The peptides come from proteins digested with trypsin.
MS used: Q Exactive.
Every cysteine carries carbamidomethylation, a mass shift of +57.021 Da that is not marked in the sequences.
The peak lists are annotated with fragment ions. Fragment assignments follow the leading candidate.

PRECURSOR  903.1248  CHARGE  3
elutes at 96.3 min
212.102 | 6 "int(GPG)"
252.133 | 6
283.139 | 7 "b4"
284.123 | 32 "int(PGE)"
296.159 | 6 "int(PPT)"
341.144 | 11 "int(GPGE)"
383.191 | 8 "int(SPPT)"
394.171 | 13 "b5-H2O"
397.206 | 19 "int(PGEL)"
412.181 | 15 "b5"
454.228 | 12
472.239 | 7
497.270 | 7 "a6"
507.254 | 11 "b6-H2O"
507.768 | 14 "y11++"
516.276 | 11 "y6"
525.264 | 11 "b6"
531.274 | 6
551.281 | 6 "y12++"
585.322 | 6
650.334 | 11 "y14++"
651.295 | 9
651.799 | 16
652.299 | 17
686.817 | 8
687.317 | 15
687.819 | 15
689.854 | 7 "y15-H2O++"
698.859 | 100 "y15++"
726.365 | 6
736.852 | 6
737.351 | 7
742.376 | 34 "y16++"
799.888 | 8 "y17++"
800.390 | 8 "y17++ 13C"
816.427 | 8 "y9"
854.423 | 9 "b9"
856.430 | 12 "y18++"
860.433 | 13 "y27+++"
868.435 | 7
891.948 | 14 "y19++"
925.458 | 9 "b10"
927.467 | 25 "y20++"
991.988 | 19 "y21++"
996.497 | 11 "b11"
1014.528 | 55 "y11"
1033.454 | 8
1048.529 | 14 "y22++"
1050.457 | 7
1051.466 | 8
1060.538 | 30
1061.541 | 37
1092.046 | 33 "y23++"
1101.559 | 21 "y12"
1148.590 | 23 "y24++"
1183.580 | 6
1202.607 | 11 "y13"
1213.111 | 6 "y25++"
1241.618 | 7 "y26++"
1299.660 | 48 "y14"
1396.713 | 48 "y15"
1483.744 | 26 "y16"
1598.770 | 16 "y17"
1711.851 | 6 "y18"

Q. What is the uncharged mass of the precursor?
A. 2706.353 Da; that is (m/z − 1.00728) times 3.

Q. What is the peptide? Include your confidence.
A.
- AGPGELSLEAALDSPPTSPTGSRPGSGAK, 0.99